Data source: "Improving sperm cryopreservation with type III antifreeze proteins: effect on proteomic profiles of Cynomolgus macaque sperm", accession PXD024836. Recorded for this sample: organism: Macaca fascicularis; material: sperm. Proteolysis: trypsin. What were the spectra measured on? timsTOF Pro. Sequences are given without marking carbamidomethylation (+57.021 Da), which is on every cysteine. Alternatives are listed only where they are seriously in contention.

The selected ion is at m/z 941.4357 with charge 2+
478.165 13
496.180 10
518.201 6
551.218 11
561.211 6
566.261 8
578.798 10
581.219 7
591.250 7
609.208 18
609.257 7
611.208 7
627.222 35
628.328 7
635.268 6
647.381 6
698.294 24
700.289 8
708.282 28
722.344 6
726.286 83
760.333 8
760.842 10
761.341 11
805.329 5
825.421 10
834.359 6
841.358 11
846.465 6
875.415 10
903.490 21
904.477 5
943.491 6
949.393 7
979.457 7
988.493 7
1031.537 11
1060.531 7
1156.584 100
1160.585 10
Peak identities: b4-H2O+ (478.17); b4+ (496.18); y10++ (578.80); b5-H2O+ (609.21); b5+ (627.22); y11++ (628.33); a6+ (698.29); b6-H2O+ (708.28); b6+ (726.29); b7-H2O+ (805.33); y7+ (875.42); y8+ (988.49); y10+ (1156.58)
Candidates:
- TCFSMVPALQQELDSR	90%
Elemental formula: C79H128N22O27S2
Calculated mass: 1880.8761 Da
Precursor mass error: -10.2 ppm
Share of listed intensity explained: 61%
Backbone bonds with an ion: 5 of 15
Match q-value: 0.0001
Neutral mass: 1880.857 Da
Order not shown by the fragments: T1-S4, P7-A8, Q10-R16